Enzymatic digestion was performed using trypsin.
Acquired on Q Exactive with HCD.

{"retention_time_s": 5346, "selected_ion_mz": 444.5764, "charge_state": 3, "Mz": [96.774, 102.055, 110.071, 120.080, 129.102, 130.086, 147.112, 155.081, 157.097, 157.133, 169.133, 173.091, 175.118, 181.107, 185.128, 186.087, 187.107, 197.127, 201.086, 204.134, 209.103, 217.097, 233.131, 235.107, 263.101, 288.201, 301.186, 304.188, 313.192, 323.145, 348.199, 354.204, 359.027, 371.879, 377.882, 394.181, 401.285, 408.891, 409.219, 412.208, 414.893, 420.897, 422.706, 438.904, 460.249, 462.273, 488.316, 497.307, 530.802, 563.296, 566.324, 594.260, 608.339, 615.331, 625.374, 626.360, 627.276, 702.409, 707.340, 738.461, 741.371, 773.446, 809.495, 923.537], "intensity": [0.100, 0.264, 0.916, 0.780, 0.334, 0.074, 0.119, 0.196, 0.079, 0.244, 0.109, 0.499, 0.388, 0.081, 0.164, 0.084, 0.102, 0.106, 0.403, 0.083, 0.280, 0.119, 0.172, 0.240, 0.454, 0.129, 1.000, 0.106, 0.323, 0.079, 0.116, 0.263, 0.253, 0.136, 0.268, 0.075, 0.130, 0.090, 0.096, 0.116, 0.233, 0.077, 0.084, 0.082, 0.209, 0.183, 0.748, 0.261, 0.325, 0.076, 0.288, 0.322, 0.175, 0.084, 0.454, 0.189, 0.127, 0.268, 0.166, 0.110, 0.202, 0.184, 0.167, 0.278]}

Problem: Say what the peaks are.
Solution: 175.118 y1 | 288.201 y2 | 401.285 y3 | 488.316 y4 | 625.374 y5 | 313.192 y5++ | 738.461 y6 | 809.495 y7 | 923.537 y8 | 462.273 y8++ | 530.802 y9++ | 354.204 y9+++ | 566.324 y10++ | 377.882 y10+++ | 420.897 y11+++ | 201.086 b2 | 594.260 b6 | 707.340 b7 | 422.706 b8++ | 304.188 y5-H2O++ | 173.091 a2 | 438.904 precursor-NH3+++ | 157.133 internal AI-CO | 181.107 internal AH-CO | 185.128 internal AI | 186.087 internal NA | 209.103 internal AH | 323.145 internal AHN | 394.181 internal AHNA | 409.219 internal AIHS | 102.055 imm E | 110.071 imm H

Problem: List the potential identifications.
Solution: AEAHNAIHSLIR (99%)